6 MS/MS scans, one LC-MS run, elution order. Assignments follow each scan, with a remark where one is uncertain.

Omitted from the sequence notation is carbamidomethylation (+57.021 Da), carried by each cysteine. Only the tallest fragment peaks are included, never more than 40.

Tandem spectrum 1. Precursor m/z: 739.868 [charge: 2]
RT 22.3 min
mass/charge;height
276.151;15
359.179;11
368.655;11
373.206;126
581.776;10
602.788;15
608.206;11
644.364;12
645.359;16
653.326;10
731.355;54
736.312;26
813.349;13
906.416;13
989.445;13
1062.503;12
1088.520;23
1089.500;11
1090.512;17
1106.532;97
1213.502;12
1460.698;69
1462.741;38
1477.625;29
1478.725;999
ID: KFCGNEVATVPEK
Estimated confidence: probable
Other candidates: n/a
Modifications: only the fixed ones
Chemical formula: C64H103N17O21S
Residues the ladder does not order: K1-E6, T9-V10, E12-K13
Peaks accounted for: 276.151 = y2 +EK; 373.206 = y3 +P; 644.364 = y6 +ATV; 736.312 = b6; 368.655 = b6^2; 906.416 = b8 +VA; 1106.532 = b10 +TV; 989.445 = b9-H2O; 1088.520 = b10-H2O; 1089.500 = b10-NH3; 731.355 = precursor-NH3^2; 1478.725 = precursor

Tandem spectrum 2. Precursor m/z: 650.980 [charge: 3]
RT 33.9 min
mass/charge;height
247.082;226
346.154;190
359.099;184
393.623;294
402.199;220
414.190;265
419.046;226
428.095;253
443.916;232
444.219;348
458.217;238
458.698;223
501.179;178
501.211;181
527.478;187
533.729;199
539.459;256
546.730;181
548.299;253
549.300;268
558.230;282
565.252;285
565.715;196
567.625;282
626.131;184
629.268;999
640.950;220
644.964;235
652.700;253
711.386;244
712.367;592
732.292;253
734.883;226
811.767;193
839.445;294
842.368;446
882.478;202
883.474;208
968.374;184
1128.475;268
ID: STTHMAPNTEGLYSVQSK
Estimated confidence: uncertain
Other candidates: n/a
Peaks accounted for: 548.299 = y5; 558.230 = b5; 629.268 = b6 +A; 644.964 = precursor-H2O^3

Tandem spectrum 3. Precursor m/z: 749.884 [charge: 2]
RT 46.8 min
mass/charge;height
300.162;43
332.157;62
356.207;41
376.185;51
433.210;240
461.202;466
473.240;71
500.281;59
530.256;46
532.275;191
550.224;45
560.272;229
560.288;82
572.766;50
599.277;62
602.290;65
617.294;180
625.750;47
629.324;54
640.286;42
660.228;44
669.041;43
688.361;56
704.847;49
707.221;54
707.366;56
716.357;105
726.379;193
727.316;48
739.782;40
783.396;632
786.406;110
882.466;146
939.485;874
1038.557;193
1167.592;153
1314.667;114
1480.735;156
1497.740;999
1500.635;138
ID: SPFEVGVGPEAGPQK
Estimated confidence: secure
Other candidates: n/a
Modifications: none
Chemical formula: C67H103N17O22
Residues the ladder does not order: S1-P2, A11-K15
Peaks accounted for: 500.281 = y5; 629.324 = y6 +E; 726.379 = y7 +P; 783.396 = y8 +G; 882.466 = y9 +V; 939.485 = y10 +G; 1038.557 = y11 +V; 1167.592 = y12 +E; 1314.667 = y13 +F; 332.157 = b3 +SPF; 461.202 = b4 +E; 560.272 = b5 +V; 617.294 = b6 +G; 716.357 = b7 +V; 599.277 = b6-H2O; 433.210 = a4; 532.275 = a5; 688.361 = a7; 376.185 = FEV internal; 473.240 = PFEV internal; 530.256 = PFEVG internal

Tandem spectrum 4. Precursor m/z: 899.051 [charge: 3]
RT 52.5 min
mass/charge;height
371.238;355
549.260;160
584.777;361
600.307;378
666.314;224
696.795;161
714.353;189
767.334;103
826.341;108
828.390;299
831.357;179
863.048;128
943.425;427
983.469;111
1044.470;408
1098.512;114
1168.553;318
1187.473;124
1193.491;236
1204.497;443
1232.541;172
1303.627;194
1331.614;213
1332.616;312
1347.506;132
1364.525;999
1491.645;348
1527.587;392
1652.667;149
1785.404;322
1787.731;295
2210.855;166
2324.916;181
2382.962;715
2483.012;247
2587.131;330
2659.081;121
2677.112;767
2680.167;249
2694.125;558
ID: VNVPSHYWNAYCCTDNNDNPVR
Estimated confidence: secure
Other candidates: n/a
Modifications: only the fixed ones
Chemical formula: C114H163N35O38S2
Protein match: Endonuclease domain-containing 1 protein-like (LOC115191923, A0A674EMV0)
Residues the ladder does not order: V1-V3, P4-W8, P20-R22
Peaks accounted for: 371.238 = y3 +PVR; 600.307 = y5 +DN; 714.353 = y6 +N; 828.390 = y7 +N; 943.425 = y8 +D; 1044.470 = y9 +T; 1204.497 = y10 +C; 1364.525 = y11 +C; 1527.587 = y12 +Y; 2382.962 = y19; 983.469 = b8; 549.260 = b9^2 +N; 1168.553 = b10 +A; 584.777 = b10^2; 1331.614 = b11 +Y; 666.314 = b11^2; 1491.645 = b12 +C; 826.341 = b13^2 +C; 2210.855 = b18; 2324.916 = b19 +N; 1187.473 = y10-NH3; 1347.506 = y11-NH3; 1303.627 = a11; 1332.616 = b11 M+1

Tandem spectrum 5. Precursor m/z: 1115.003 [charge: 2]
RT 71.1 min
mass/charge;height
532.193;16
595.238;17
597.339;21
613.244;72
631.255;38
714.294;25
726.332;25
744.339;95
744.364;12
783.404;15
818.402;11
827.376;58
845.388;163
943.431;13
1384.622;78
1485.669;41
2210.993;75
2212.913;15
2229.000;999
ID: EGEESVLTPDTQCGEGFFVK
Estimated confidence: probable
Other candidates: n/a
Modifications: only the fixed ones
Chemical formula: C96H145N23O36S
Residues the ladder does not order: E1-S5, P9-Q12, G14-E15, G16-K20
Peaks accounted for: 597.339 = y5; 783.404 = y7 +GE; 943.431 = y8 +C; 1384.622 = y12; 1485.669 = y13 +T; 532.193 = b5; 631.255 = b6 +V; 744.339 = b7 +L; 845.388 = b8 +T; 613.244 = b6-H2O; 726.332 = b7-H2O; 827.376 = b8-H2O; 2229.000 = precursor

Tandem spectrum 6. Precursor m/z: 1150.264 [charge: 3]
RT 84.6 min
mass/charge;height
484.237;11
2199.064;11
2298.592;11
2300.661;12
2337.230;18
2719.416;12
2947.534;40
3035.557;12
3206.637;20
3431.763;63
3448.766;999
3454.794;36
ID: IEATSPMGLNVNLEHTGQVGFNSEAPILAPTLK
Estimated confidence: uncertain
Other candidates: n/a
Peaks accounted for: 2719.416 = y26; 2947.534 = y28 +PM; 3206.637 = y31 +ATS; 484.237 = b5-H2O; 3448.766 = precursor

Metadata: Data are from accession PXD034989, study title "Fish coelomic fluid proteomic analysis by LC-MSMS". Digestion of the proteins employed trypsin. Mass spectrometer: timsTOF Pro.